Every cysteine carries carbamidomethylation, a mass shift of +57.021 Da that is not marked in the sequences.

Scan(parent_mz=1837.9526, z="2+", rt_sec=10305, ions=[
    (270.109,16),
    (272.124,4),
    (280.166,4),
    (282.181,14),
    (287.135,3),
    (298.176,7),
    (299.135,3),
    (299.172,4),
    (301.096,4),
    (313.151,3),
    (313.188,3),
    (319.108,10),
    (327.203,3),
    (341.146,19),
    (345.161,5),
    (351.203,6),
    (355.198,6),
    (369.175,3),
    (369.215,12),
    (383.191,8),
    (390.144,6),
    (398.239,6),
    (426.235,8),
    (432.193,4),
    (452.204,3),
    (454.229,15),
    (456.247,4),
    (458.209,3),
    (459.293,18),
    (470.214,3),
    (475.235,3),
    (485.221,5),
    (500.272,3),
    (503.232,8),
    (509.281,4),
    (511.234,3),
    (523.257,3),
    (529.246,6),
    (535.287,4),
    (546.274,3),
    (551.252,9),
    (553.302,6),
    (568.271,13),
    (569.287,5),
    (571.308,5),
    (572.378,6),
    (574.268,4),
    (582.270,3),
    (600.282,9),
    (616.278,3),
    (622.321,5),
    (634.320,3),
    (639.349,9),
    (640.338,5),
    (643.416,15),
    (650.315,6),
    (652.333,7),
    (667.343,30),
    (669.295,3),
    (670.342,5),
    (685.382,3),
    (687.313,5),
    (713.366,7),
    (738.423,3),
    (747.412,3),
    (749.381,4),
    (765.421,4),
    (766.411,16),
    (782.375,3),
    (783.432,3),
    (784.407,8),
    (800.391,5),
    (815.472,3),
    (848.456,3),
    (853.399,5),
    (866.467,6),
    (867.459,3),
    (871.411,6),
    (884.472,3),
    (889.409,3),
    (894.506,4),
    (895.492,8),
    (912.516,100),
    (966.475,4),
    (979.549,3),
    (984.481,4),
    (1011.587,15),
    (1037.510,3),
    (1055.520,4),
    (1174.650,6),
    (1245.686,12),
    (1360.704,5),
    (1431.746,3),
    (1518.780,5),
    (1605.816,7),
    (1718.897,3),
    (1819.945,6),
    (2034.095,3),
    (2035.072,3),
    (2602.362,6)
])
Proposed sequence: TTSPIASCALAPDGLSVTITLSSADAYVPGDAINVVK
Reliability: 99%
Competing matches: none
Modifications: only the fixed ones | Elemental formula: C160H264N40O56S | Monoisotopic mass: 3673.8761 Da | Intensity explained: 60% | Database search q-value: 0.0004 | Precursor neutral mass: 3673.891 Da
Peak identities: internal PDG (270.109) | b3-H2O (272.124) | internal SPI-H2O (280.166) | internal PIA (282.181) | internal SPI (298.176) | internal AIN (299.172) | internal ASC-H2O (301.096) | internal NVV (313.188) | internal ASC (319.108) | internal INV (327.203) | internal APDG (341.146) | internal CAL (345.161) | b4-H2O (369.175) | internal SPIA (369.215) | internal PDGL (383.191) | internal ASCA (390.144) | internal AINV (398.239) | internal IASC (432.193) | internal PGDAI (454.229) | y4 (459.293) | b5 (500.272) | internal PIASC (529.246) | b6-H2O (553.302) | internal PGDAIN (568.271) | b6 (571.308) | y5 (572.378) | internal PIASCA (600.282) | y6 (643.416) | b9 (889.409) | y9-H2O (894.506) | y9-NH3 (895.492) | y9 (912.516) | b10-H2O (984.481) | y10 (1011.587) | b11-H2O (1055.520) | y11 (1174.650) | y12 (1245.686) | y13 (1360.704) | y14 (1431.746) | y15 (1518.780) | y16 (1605.816) | y17 (1718.897) | y18 (1819.945) | y20 (2034.095) | y26 (2602.362)

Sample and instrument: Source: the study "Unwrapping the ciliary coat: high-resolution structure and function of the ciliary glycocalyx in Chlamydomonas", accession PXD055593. This sample is of Chlamydomonas reinhardtii origin. Experimental condition: strain: M32; genotype: wild type; material: isolated cilia. enzyme=trypsin. MS instrument: Q Exactive HF | fragmentation: HCD.